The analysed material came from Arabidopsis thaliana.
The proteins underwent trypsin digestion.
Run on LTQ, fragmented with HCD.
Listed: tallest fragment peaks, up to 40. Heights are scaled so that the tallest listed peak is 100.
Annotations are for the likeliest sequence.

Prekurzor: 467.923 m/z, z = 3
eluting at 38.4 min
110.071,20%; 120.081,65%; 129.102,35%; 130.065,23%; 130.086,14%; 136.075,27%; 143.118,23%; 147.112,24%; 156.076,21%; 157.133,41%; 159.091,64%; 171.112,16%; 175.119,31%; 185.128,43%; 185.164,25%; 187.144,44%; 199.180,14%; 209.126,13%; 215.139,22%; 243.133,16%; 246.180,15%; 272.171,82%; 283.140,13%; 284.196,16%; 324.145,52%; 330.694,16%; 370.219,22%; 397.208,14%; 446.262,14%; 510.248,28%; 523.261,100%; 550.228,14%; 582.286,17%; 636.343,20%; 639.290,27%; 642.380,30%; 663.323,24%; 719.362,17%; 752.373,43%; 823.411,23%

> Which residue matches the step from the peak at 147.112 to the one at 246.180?
Here the gap is 99.068, a match for valine (V) with its residue mass of 99.068.

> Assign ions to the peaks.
{"110.071": "immonium H", "129.102": "y(1)-H2O", "130.086": "y(1)-NH3", "147.112": "y(1)", "159.091": "immonium W", "246.180": "y(2)", "324.145": "b(2)", "370.219": "y(7)(2+)", "397.208": "int PVAE", "446.262": "y(4)", "642.380": "y(6)", "663.323": "b(5)"}

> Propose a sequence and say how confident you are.
WHPEIPPVAEVK (99%)

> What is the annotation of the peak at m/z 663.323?
You are looking at b(5) at m/z 663.323, which corresponds to the first 5 residues (WHPEI), charge 1+.